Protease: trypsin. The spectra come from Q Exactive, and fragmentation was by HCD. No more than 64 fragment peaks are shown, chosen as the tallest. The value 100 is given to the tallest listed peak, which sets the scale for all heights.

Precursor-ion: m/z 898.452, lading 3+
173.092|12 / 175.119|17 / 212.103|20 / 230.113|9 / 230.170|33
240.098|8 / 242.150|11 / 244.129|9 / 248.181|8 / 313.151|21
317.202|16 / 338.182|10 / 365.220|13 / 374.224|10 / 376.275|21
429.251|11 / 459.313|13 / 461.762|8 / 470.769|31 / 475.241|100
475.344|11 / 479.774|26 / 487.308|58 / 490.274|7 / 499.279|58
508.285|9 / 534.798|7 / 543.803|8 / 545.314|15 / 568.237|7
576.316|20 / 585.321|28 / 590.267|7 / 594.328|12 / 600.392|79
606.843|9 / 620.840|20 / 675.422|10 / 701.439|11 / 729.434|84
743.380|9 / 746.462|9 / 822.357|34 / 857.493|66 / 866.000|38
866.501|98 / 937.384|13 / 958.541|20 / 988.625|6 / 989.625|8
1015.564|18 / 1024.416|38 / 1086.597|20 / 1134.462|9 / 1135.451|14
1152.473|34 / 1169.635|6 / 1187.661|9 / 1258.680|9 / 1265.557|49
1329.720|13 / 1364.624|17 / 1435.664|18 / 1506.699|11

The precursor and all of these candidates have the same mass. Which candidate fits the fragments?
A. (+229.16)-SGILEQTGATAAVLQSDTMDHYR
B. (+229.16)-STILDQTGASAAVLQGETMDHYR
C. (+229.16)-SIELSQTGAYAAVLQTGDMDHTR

The answer is A.

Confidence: 0.99
Marked peaks:
m/z 175.12: y1
m/z 338.18: y2
m/z 475.24: y3
m/z 590.27: y4
m/z 822.36: y6
m/z 937.38: y7
m/z 1024.42: y8
m/z 1152.47: y9
m/z 1265.56: y10
m/z 1364.62: y11
m/z 1435.66: y12
m/z 1506.70: y13
m/z 317.20: b1
m/z 374.22: b2
m/z 487.31: b3
m/z 600.39: b4
m/z 729.43: b5
m/z 857.49: b6
m/z 958.54: b7
m/z 1015.56: b8
m/z 1086.60: b9
m/z 1258.68: b11
m/z 1329.72: b12
m/z 1134.46: y9-H2O
m/z 1135.45: y9-NH3
m/z 1169.64: b10-H2O
m/z 459.31: a3
m/z 701.44: a5
m/z 173.09: int AT
m/z 212.10: int QT-H2O
m/z 230.11: int QT
m/z 242.15: int LQ
m/z 244.13: int ATA
m/z 230.17: whole tag